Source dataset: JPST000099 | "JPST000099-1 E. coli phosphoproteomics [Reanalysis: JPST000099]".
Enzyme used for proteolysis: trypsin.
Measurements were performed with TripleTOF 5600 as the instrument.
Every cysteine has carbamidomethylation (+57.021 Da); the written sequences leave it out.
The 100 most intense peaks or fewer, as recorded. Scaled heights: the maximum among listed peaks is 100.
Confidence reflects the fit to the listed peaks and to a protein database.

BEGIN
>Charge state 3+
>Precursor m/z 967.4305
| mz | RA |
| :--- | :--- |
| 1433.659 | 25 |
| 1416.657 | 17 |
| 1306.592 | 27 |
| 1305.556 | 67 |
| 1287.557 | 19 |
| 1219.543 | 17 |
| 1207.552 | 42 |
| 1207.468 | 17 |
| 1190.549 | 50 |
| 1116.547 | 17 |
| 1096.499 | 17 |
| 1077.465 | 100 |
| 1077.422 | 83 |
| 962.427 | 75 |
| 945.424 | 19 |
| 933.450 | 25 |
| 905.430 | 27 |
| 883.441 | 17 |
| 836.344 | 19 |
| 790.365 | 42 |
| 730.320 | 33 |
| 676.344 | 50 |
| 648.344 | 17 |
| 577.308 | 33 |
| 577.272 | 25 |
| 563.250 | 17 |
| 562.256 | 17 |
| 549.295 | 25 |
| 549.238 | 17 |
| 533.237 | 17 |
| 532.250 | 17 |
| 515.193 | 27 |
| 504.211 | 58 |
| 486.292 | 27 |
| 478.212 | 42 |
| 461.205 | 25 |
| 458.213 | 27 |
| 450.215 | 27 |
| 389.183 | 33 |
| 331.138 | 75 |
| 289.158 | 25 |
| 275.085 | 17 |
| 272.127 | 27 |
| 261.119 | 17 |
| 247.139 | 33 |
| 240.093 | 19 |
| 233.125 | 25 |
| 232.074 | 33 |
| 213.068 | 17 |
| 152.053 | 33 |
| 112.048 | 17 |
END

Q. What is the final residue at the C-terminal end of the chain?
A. That is arginine (R).

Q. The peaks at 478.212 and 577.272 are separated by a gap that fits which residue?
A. That is a gap of 99.060, so it matches valine (V) (residue mass 99.068).

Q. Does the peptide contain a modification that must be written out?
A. Nope.

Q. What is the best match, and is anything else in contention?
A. CAVFVVEQNCPYQDIDGDDLTGDNR, 99%

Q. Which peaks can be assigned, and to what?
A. y10 (1077.47), b3 (331.14), y9 (962.43), y12 (1305.56), b6 (676.34), y11 (1190.55), b4 (478.21), y7 (790.37), b2 (232.07), internal PYQ (389.18), a4 (450.22), b8 (933.45), b5 (577.27), y2 (289.16), y4 (461.21), b11-NH3 (1287.56), y5 (562.26)

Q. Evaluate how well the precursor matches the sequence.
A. The error is +10.6 ppm, given a calculated m/z of 967.4202.